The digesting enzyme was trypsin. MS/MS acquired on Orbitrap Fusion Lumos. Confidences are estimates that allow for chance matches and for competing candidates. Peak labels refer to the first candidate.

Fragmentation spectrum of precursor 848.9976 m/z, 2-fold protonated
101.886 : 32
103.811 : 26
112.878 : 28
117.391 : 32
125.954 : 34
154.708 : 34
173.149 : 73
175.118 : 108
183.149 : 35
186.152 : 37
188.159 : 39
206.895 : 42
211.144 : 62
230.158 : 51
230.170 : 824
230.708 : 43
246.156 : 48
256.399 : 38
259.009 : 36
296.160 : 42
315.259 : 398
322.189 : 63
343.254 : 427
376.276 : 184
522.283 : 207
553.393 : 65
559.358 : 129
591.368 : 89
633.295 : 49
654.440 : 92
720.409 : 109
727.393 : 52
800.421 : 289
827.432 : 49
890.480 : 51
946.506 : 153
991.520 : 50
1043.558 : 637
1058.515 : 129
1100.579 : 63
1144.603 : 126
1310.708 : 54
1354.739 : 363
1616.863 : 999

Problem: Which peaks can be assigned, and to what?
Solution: 376.28 = y1; 591.37 = y3; 720.41 = y4; 946.51 = y6; 1043.56 = y7; 522.28 = y7^2; 1144.60 = y8; 1354.74 = y10; 343.25 = b1; 553.39 = b3; 654.44 = b4; 315.26 = a1; 183.15 = internal-PL-CO; 211.14 = internal-PL; 296.16 = internal-TPP; 230.17 = whole tag

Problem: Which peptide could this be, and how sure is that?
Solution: (tmt)-IPLTPPEESQK(tmt)
Posterior probability: 99%